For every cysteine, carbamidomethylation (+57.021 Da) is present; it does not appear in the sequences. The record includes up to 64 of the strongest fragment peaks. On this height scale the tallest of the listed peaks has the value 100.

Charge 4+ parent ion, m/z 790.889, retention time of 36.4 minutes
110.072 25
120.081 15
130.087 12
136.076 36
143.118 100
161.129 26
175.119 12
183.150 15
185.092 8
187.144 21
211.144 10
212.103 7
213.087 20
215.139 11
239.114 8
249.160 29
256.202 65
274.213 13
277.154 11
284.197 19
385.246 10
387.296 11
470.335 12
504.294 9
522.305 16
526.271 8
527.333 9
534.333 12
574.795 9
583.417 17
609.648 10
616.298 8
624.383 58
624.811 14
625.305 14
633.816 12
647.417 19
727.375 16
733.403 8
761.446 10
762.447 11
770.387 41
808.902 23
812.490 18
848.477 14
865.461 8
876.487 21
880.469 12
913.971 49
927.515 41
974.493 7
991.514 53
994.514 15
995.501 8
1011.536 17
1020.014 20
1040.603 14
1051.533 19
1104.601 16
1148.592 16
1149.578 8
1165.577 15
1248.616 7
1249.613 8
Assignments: y1 = 175.119, y5 = 527.333, y6 = 624.383, y7 = 761.446, y8 = 848.477, y9 = 1011.536, y10 = 1148.592, y10^2+ = 574.795, y13^2+ = 727.375, y14^2+ = 808.902, y16^2+ = 913.971, y16^3+ = 609.648, y18^2+ = 1020.014, b2 = 277.154, y9-17 = 994.514, a2 = 249.160, imm. H = 110.072, imm. F = 120.081, imm. Y = 136.076
Suggested sequence: LYEENASTLTPDPLYSAFHYSHPPAAIR, 0.90
Calculated monoisotopic mass: 3159.5302 Da; Matched intensity: 33%; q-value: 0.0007; Stretches of unproven order: L1-Y2, E3-T10, P11-D12, P13-L14, S16-F18, P24-I27

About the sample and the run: Species of origin: Methylomonas sp. The digest was prepared with trypsin. Instrument: Q Exactive Plus (fragmentation by HCD).